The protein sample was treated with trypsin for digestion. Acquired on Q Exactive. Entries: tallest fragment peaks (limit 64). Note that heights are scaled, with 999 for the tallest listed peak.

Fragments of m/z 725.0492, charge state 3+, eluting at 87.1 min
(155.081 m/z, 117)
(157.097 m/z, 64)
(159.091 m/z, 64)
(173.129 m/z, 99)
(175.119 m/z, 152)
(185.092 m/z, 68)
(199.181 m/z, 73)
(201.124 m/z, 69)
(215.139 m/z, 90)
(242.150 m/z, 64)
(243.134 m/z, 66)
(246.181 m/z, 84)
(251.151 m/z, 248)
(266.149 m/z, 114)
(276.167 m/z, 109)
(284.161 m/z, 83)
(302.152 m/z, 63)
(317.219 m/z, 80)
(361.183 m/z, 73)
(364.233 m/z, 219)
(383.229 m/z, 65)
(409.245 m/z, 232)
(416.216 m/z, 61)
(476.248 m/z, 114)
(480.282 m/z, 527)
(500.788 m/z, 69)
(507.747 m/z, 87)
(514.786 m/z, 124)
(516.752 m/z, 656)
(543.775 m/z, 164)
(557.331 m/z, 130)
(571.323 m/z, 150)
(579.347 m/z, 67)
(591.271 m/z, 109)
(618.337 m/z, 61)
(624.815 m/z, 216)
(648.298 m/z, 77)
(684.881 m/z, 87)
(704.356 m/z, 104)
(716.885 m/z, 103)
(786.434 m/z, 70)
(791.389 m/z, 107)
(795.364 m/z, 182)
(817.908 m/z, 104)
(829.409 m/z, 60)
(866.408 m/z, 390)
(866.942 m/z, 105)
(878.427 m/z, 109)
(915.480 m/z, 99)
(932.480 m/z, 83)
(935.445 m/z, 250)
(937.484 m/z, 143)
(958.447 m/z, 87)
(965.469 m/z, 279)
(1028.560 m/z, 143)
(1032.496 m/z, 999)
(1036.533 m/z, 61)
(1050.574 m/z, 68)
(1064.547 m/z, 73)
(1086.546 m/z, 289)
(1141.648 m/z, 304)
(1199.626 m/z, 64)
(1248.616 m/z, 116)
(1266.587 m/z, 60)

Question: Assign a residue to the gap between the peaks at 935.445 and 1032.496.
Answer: Subtraction gives 97.051, which matches the residue mass of proline (P) (97.053).

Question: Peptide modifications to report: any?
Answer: No, none to report.

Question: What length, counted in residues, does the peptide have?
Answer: The peptide is 20 residues long.

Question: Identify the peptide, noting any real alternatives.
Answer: KTEGKIEELLPGSSIDAETR
How sure: 0.99

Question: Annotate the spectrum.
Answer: 1032.496 is y10; 516.752 is y10^2; 1141.648 is b10; 935.445 is y9; 175.119 is y1; 571.323 is b10^2; 1028.560 is b9; 514.786 is b9^2; 476.248 is y4; 276.167 is y2; 591.271 is y5; 878.427 is y8; 791.389 is y7; 704.356 is y6; 915.480 is b8; 507.747 is y10-H2O^2; 786.434 is b7; 416.216 is b4
Further peaks fit a co-eluting peptide: TTPSVVAFTADGER, 2+, precursor 725.86. Ions: 361.183 is y3; 648.298 is y6; 795.364 is y7; 965.469 is y9; 1248.616 is y12